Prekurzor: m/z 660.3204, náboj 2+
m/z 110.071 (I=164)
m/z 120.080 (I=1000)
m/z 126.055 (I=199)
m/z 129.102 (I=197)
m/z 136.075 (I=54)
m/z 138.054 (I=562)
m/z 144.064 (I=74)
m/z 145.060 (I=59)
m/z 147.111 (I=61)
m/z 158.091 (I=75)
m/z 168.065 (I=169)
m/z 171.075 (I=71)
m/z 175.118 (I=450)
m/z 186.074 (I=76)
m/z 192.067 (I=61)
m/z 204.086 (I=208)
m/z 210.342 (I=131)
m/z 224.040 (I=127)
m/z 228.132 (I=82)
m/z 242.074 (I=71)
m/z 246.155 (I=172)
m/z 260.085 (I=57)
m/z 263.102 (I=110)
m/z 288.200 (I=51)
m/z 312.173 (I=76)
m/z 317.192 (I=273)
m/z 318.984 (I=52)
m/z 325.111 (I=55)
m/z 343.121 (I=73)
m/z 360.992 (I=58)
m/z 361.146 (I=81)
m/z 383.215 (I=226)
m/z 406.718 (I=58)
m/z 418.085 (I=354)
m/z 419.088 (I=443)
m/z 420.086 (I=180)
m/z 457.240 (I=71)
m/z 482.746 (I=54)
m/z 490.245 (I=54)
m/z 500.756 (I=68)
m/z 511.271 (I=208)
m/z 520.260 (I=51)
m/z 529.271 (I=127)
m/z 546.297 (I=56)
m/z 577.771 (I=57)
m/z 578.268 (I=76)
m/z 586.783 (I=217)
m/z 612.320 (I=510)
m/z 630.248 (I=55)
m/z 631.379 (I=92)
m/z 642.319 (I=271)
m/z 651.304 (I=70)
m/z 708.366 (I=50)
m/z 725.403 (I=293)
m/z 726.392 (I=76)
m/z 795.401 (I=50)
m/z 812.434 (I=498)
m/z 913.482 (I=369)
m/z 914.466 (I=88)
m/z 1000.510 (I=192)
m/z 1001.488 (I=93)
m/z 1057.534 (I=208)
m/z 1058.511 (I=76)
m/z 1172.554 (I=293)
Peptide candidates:
1) FN[Deamidated]GSTSLTQHAR: 99%
Modified residues: deamidation on N2 | Chemical formula: C55H86N18O20 | Error: -0.3 ppm | Explained intensity: 54% | Backbone bonds with an ion: 11 of 11 | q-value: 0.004 | Neutral mass: 1318.626 Da | Order not fixed by the main ion series: none
Fragment assignments:
Imm-H 110.071
Imm-F 120.080
int(GS) 145.060
y1-NH3 158.091
y1 175.118
int(N[Deamidated]GS-H2O) 242.074
y2 246.155
int(N[Deamidated]GS) 260.085
b2 263.102
y3 383.215
y7++ 406.718
y8++ 457.240
y9++ 500.756
y4 511.271
y10-H2O++ 520.260
y10++ 529.271
y11-NH3++ 578.268
y11++ 586.783
y5 612.320
y6 725.403
y7-NH3 795.401
y7 812.434
y8 913.482
y9 1000.510
y10 1057.534
y11 1172.554

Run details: The digestion used trypsin. Mass spectrometer: Q Exactive HF.